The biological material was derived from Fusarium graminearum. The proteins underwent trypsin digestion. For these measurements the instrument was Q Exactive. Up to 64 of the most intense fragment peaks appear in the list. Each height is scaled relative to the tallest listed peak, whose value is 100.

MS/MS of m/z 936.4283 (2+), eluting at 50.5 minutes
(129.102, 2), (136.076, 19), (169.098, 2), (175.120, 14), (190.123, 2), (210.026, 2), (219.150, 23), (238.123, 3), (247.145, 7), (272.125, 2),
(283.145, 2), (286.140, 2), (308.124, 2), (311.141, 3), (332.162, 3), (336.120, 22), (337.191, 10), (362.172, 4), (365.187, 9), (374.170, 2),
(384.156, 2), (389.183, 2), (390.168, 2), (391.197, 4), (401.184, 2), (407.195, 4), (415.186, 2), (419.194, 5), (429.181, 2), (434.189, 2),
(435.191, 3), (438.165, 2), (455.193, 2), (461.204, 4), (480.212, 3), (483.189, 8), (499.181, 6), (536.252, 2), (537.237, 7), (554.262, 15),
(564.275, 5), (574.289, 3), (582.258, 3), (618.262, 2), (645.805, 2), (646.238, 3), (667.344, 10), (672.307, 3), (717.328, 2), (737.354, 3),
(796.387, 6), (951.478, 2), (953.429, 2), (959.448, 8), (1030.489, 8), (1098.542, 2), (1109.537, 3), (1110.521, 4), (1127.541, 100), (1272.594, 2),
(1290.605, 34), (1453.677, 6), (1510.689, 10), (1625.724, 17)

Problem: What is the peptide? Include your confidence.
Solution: FVDGYYPAYELYTDR
Confidence: near certain, 99%

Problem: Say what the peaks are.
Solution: 136.076 -> immonium Y | 169.098 -> internal PA | 175.120 -> y1 | 219.150 -> a2 | 247.145 -> b2 | 272.125 -> internal VDG | 332.162 -> internal YPA | 336.120 -> internal DGY | 362.172 -> b3 | 374.170 -> y3-NH3 | 384.156 -> internal GYY | 391.197 -> y3 | 401.184 -> b4-H2O | 419.194 -> b4 | 435.191 -> internal VDGY | 461.204 -> internal PAYE | 499.181 -> internal DGYY | 536.252 -> y4-H2O | 537.237 -> y4-NH3 | 554.262 -> y4 | 564.275 -> y9(2+) | 574.289 -> internal PAYEL | 582.258 -> b5 | 645.805 -> y10(2+) | 667.344 -> y5 | 737.354 -> internal PAYELY | 796.387 -> y6 | 959.448 -> y7 | 1030.489 -> y8 | 1109.537 -> y9-H2O | 1110.521 -> y9-NH3 | 1127.541 -> y9 | 1272.594 -> y10-H2O | 1290.605 -> y10 | 1453.677 -> y11 | 1510.689 -> y12 | 1625.724 -> y13

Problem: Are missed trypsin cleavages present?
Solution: Zero missed sites.

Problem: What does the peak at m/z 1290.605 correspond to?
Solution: m/z: 1290.605 | Ion: y10 | Description: the last 10 residues (YPAYELYTDR), charge 1+